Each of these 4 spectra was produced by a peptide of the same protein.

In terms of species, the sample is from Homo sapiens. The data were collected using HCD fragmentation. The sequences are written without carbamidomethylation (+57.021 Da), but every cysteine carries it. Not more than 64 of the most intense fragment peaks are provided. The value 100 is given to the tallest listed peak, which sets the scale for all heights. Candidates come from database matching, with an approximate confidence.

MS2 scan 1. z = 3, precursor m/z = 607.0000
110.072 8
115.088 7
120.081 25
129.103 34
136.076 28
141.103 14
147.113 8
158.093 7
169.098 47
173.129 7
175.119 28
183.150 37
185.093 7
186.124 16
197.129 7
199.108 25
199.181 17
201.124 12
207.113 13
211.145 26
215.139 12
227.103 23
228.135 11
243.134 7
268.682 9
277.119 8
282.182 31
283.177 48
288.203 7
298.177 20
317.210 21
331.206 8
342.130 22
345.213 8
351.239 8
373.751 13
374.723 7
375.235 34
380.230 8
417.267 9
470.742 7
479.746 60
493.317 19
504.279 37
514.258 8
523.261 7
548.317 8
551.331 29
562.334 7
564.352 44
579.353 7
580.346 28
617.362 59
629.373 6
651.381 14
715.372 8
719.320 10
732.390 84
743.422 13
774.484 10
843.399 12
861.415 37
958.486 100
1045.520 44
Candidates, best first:
1. PGKPALPLSPEDLESLR - strong, 90%
Matched peaks:
175.119: y1
288.203: y2
375.235: y3
504.279: y4
617.362: y5
732.390: y6
958.486: y8
479.746: y8^2
1045.520: y9
523.261: y9^2
283.177: b3
380.230: b4
564.352: b6
331.206: b7^2
774.484: b8
158.093: y1-NH3
470.742: y8-H2O^2
514.258: y9-H2O^2
141.103: int(PA-CO)
169.098: int(PA)
173.129: int(LS-CO)
183.150: int(LP-CO)
185.093: int(SP)
186.124: int(GK)
199.108: int(PE-CO)
201.124: int(LS)
211.145: int(LP)
215.139: int(LE-CO)
227.103: int(PE)
243.134: int(LE)
282.182: int(PAL)
298.177: int(PLS)
342.130: int(PED)
579.353: int(PALPLS)

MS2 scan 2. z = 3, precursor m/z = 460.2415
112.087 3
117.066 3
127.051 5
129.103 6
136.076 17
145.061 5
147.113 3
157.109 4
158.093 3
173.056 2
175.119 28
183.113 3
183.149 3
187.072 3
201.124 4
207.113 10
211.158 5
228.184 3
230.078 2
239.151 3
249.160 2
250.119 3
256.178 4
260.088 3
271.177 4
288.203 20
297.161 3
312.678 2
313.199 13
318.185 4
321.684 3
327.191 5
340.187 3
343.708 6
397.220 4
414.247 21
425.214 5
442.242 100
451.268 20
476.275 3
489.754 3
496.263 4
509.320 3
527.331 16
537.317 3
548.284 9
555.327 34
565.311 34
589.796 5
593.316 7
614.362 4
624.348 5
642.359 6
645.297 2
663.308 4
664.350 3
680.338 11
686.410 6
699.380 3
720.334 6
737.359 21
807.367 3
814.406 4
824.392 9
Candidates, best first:
1. RVGELSGDNYLR - very strong, 99%
Matched peaks:
175.119: y1
288.203: y2
451.268: y3
565.311: y4
680.338: y5
737.359: y6
824.392: y7
256.178: b2
313.199: b3
442.242: b4
555.327: b5
642.359: b6
321.684: b6^2
699.380: b7
814.406: b8
157.109: y1-H2O
158.093: y1-NH3
271.177: y2-NH3
548.284: y4-NH3
663.308: y5-NH3
720.334: y6-NH3
807.367: y7-NH3
239.151: b2-NH3
425.214: b4-NH3
537.317: b5-H2O
624.348: b6-H2O
312.678: b6-H2O^2
228.184: a2
414.247: a4
527.331: a5
614.362: a6
117.066: int(SG-CO)
127.051: int(SG-H2O)
145.061: int(SG)
173.056: int(GD)
183.113: int(LS-H2O)
187.072: int(GE)
201.124: int(LS)
230.078: int(DN)
260.088: int(SGD)
112.087: imm R-NH3
136.076: imm Y

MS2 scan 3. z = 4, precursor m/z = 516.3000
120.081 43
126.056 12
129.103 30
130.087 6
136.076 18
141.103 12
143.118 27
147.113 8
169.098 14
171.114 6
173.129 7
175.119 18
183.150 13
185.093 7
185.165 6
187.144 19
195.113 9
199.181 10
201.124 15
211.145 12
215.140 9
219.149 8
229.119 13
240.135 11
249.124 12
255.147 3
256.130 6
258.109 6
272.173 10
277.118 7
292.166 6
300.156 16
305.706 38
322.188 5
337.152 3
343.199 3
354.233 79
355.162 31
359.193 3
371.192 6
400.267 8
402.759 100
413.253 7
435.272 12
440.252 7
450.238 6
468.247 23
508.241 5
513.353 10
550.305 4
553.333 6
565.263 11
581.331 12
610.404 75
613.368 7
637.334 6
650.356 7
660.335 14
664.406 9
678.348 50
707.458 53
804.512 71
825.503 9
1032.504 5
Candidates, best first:
1. KYTDGLPAADLIPPPLKPR - very strong, 99%
Matched peaks:
175.119: y1
272.173: y2
400.267: y3
513.353: y4
610.404: y5
305.706: y5^2
707.458: y6
354.233: y6^2
804.512: y7
402.759: y7^2
292.166: b2
508.241: b4
565.263: b5
678.348: b6
1032.504: b10
255.147: y2-NH3
660.335: b6-H2O
450.238: b9-H2O^2
650.356: a6
141.103: int(PA-CO)
143.118: int(GL-CO)
169.098: int(PA)
171.114: int(GL)
183.150: int(LP-CO)
195.113: int(PP)
201.124: int(DL-CO)
211.145: int(LP)
229.119: int(DL)
240.135: int(PAA)
258.109: int(AAD)
300.156: int(ADL)
355.162: int(PAAD)
371.192: int(AADL)
468.247: int(PAADL)
581.331: int(PAADLI)
136.076: imm Y

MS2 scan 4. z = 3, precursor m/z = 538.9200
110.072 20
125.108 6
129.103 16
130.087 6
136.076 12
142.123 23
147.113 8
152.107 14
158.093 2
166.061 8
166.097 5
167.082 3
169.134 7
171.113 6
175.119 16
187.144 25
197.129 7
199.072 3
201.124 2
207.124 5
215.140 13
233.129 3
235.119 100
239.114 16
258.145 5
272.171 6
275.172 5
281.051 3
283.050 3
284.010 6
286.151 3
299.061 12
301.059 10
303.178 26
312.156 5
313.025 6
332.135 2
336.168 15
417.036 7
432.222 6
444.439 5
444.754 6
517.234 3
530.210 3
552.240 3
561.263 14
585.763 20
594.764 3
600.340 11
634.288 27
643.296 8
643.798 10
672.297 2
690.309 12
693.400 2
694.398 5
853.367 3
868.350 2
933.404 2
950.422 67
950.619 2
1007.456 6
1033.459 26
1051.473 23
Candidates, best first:
1. LTDPHTPYEEEQR - very strong, 99%
Matched peaks:
175.119: y1
303.178: y2
432.222: y3
561.263: y4
690.309: y5
853.367: y6
950.422: y7
1051.473: y8
594.764: y9^2
643.296: y10^2
215.140: b2
158.093: y1-NH3
286.151: y2-NH3
672.297: y5-H2O
933.404: y7-NH3
1033.459: y8-H2O
517.234: y8-H2O^2
585.763: y9-H2O^2
634.288: y10-H2O^2
197.129: b2-H2O
312.156: b3-H2O
187.144: a2
207.124: int(PH-CO)
235.119: int(PH)
239.114: int(HT)
336.168: int(PHT)
110.072: imm H
136.076: imm Y
643.798: y10^2 13C

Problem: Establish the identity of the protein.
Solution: Interleukin-17 receptor A (IL17RA, Q96F46).

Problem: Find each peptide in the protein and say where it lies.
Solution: KYTDGLPAADLIPPPLKPR (360-378), RVGELSGDNYLR (549-560), LTDPHTPYEEEQR (775-787), PGKPALPLSPEDLESLR (821-837).

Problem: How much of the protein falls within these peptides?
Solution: Residue count: 61 covered of 866 total (7%).